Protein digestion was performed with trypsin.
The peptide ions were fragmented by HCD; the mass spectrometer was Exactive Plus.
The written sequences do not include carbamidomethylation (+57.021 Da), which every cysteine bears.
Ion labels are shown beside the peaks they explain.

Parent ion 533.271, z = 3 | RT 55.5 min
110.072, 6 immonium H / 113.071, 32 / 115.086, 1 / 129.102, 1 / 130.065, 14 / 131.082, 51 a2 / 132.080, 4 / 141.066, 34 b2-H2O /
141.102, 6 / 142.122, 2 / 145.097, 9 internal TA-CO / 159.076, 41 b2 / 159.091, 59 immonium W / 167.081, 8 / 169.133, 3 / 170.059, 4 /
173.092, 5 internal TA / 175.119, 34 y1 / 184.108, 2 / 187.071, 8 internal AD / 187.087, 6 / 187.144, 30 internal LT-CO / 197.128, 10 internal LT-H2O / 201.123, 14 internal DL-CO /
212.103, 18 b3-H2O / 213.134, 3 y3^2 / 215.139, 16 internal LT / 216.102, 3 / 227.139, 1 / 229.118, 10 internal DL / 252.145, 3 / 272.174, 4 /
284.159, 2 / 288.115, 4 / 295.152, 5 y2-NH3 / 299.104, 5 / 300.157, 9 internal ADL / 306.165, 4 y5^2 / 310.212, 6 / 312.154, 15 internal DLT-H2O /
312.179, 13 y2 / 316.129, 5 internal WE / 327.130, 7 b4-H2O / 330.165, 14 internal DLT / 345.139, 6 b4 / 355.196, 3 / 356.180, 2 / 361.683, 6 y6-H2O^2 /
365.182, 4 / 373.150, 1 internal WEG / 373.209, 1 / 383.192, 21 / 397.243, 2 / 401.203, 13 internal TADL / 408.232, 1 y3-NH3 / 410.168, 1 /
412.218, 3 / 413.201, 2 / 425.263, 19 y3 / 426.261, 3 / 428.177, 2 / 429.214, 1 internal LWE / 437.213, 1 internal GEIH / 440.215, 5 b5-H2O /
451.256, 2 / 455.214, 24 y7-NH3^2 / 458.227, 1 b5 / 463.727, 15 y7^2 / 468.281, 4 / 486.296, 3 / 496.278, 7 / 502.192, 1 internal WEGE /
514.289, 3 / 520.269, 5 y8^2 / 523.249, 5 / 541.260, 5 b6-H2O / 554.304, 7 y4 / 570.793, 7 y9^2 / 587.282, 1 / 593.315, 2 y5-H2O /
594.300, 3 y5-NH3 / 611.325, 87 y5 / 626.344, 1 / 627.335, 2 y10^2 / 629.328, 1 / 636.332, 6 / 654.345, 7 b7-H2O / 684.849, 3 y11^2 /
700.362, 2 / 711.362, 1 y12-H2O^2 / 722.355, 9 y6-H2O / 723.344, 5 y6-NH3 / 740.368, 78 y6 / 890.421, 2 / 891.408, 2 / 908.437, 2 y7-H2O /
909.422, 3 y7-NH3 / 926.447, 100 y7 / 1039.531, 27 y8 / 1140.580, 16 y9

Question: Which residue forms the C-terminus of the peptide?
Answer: R (arginine).

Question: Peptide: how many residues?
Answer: 14 amino acid residues.

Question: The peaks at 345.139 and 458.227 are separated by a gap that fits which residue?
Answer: A gap of 113.088 fits leucine or isoleucine (L/I), residue mass 113.084.

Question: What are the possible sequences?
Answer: GTADLTLWEGEIHR 0.99

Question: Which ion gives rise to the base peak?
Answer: It is y7 at m/z 926.447: the last 7 residues (WEGEIHR), charge 1+.

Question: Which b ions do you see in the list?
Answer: b2, b4 and b5.

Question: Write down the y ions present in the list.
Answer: y1, y2, y3, y4, y5, y6, y7, y8, y9, y10 and y11.